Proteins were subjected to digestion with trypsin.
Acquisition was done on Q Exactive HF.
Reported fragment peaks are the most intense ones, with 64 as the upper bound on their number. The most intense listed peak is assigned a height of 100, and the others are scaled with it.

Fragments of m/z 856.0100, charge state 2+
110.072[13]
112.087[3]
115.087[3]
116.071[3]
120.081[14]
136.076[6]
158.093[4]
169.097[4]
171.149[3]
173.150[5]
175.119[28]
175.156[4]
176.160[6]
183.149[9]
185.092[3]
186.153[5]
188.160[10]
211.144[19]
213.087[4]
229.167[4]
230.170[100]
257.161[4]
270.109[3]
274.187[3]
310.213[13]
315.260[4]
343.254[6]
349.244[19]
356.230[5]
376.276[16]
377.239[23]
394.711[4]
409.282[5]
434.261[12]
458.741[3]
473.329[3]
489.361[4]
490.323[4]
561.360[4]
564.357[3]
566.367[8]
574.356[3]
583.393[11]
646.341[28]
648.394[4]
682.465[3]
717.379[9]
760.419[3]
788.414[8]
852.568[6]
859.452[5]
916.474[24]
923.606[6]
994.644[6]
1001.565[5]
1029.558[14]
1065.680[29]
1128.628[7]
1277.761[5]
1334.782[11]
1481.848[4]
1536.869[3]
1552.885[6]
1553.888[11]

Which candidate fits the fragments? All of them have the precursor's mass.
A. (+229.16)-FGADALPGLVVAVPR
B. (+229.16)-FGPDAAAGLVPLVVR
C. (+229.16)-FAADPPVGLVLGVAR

B, that is, (+229.16)-FGPDAAAGLVPLVVR. Match counts for b and y ions: 6 for A, 19 for B and 4 for C.

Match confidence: 0.99
Labelled peaks:
175.119	y1
274.187	y2
583.393	y5
682.465	y6
852.568	y8
923.606	y9
994.644	y10
1065.680	y11
1277.761	y13
1334.782	y14
377.239	b1
434.261	b2
646.341	b4
717.379	b5
788.414	b6
859.452	b7
916.474	b8
1029.558	b9
1128.628	b10
158.093	y1-NH3
257.161	y2-NH3
356.230	y3-NH3
566.367	y5-NH3
349.244	a1
760.419	a6
1001.565	a9
183.149	int PL-CO
185.092	int PD-CO
211.144	int PL
213.087	int PD
270.109	int GPD
310.213	int LVP
409.282	int VPLV
112.087	imm R-NH3
120.081	imm F
230.170	cleaved tag